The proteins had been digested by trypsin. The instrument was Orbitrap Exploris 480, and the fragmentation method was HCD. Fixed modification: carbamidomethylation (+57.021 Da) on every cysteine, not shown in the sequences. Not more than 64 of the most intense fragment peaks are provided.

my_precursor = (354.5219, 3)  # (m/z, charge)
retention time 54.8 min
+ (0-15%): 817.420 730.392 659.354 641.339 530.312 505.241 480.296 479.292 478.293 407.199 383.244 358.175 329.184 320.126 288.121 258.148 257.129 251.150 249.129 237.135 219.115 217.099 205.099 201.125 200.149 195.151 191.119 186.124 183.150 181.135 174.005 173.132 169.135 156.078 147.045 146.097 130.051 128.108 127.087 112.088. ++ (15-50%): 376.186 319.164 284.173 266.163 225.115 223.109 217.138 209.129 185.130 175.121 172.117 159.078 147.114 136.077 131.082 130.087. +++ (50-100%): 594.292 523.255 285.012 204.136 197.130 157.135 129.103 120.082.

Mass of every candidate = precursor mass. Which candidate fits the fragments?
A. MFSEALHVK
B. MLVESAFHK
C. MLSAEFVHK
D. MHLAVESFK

Answer C: MLSAEFVHK.

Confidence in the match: 99%
Assigned peaks:
ion	m/z
immonium F	120.082
y1-H2O	129.103
y1	147.114
a2	217.138
y2	284.173
y1-NH3	130.087
y2-H2O	266.163
y4	530.312
y5	659.354
y7	817.420
y3	383.244
y6	730.392
y5-H2O	641.339
internal-SAE	288.121